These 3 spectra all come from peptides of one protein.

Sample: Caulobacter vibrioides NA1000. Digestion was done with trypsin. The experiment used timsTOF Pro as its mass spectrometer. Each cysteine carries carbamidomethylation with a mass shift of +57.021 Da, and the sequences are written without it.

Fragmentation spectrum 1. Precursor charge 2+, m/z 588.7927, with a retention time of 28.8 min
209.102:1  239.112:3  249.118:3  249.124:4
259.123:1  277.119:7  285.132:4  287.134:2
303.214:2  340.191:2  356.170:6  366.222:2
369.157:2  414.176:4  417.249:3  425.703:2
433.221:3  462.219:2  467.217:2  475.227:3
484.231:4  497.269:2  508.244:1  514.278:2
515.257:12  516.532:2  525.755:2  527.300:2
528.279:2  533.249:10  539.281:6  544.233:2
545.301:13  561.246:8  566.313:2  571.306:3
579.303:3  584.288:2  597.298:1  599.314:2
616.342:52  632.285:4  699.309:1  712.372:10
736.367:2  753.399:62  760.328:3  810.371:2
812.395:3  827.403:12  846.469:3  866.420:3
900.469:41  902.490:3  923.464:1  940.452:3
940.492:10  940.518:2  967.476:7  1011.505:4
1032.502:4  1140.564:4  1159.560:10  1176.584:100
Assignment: FEFHAQIER, 99%
Fragment assignments: int HA 209.102 | a2 249.124 | b2 277.119 | y2-NH3 287.134 | int FHA 356.170 | int EFH 414.176 | y3 417.249 | int FHAQ 484.231 | y8²⁺ 515.257 | y4-H2O 527.300 | y4-NH3 528.279 | a4 533.249 | y4 545.301 | b4 561.246 | y5-NH3 599.314 | y5 616.342 | b5 632.285 | y6-NH3 736.367 | y6 753.399 | b6 760.328 | y7 900.469 | y8-H2O 1011.505 | p 1176.584

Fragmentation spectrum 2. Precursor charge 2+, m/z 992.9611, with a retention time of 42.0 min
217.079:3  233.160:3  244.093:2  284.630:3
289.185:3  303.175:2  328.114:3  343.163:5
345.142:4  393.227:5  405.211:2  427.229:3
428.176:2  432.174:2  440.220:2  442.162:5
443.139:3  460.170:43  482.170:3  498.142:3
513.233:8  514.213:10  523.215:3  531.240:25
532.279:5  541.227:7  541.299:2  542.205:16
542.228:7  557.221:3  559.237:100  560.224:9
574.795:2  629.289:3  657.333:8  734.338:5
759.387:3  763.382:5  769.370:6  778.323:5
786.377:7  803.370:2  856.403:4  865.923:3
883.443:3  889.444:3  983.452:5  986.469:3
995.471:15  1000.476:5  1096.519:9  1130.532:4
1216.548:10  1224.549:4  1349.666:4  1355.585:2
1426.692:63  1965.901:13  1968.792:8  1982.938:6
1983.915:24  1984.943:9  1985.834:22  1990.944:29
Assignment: DTENVPLSEDVETYFAR, 99%
Fragment assignments: b2 217.079 | int EN 244.093 | b3-H2O 328.114 | int ENV 343.163 | int TEN 345.142 | y3 393.227 | a4 432.174 | b4-H2O 442.162 | b4-NH3 443.139 | b4 460.170 | a5 531.240 | b5-H2O 541.227 | b5-NH3 542.205 | b5 559.237 | y5 657.333 | y13²⁺ 763.382 | b7 769.370 | y6 786.377 | b8 856.403 | y8-NH3 983.452 | y8 1000.476 | y10 1216.548 | y12 1426.692

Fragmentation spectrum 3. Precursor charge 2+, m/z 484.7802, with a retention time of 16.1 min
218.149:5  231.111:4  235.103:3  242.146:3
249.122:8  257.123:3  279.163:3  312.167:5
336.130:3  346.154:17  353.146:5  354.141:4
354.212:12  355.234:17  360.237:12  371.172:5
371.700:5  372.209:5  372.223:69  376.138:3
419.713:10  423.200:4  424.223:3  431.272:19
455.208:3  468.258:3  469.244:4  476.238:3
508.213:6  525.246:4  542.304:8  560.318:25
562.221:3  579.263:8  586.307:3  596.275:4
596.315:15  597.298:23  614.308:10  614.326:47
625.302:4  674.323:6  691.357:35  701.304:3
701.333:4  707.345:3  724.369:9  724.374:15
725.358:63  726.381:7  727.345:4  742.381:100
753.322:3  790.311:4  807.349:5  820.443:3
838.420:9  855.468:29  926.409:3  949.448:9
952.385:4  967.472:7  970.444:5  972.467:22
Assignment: LLQQNPGAK, 99%
Fragment assignments: y2 218.149 | int QQ 257.123 | y4-H2O 354.212 | b3 355.234 | y7²⁺ 371.700 | y4 372.223 | y5-NH3 469.244 | y6-NH3 597.298 | y6 614.326 | y7-NH3 725.358 | y7 742.381 | y8 855.468

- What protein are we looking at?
  site-specific DNA-methyltransferase (adenine-specific) (CCNA_00656, A0A0H3C6A9).

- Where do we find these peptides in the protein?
  FEFHAQIER (116-124), LLQQNPGAK (224-232), DTENVPLSEDVETYFAR (535-551).

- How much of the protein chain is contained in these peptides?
  35 of 611 residues covered (6%).